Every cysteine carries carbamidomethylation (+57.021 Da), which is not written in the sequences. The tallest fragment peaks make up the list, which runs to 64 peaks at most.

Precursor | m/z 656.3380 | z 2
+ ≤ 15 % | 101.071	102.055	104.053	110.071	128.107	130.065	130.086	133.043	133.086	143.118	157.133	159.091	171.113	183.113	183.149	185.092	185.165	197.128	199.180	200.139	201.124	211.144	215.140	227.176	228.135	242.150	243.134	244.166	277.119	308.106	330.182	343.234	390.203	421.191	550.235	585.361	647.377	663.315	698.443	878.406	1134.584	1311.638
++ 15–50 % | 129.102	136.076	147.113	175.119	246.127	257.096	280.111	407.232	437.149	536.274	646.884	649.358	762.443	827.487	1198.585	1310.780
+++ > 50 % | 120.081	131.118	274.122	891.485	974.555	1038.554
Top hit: ICFELLEM[+15.9949]LK
Match probability: 99%
Mods: oxidation on M8
Formula: C59H98N12O17S2
Calculated monoisotopic mass: 1310.6614 Da
Precursor mass error: +0.0 ppm
Matched intensity: 69%
Cleavages seen: 8 of 9
Measured neutral mass: 1310.661 Da
Peaks accounted for:
- y_8, 1038.554
- b_2, 274.122
- y_8-CH4SO, 974.555
- imm F, 120.081
- y_7, 891.485
- y_6, 762.443
- y_9, 1198.585
- y_5, 649.358
- a_2, 246.127
- y_1-H2O, 129.102
- y_4, 536.274
- y_1, 147.113
- internal CF-CO, 280.111
- y_3, 407.232
- internal CFE, 437.149
- y_7-CH4SO, 827.487
- b_4, 550.235
- internal CF, 308.106
- y_1-NH3, 130.086
- y_6-CH4SO, 698.443
- imm C(cam), 133.043
- imm E, 102.055
- y_9-CH4SO, 1134.584
- b_3, 421.191
- internal LL, 227.176
- internal LL-CO, 199.180
- internal FE, 277.119
- internal EL-CO, 215.140
- y_5-CH4SO, 585.361
- internal EL, 243.134
- y_3-NH3, 390.203
- y_3-CH4SO, 343.234
- imm M, 104.053
- b_5, 663.315

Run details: The sample under study is from Nicotiana benthamiana. The sample: material: leaf nuclear fractions and isolated Cajal bodies; extract: fluorescence-activated sorted nuclei and particles, crosslink reversed; method: label-free, Orbitrap Exploris 480, top20 HCD; pooled peak list. Proteolysis was carried out with trypsin. The peak lists were processed by MaxQuant, which moves fragments of known charge to their 1+ m/z.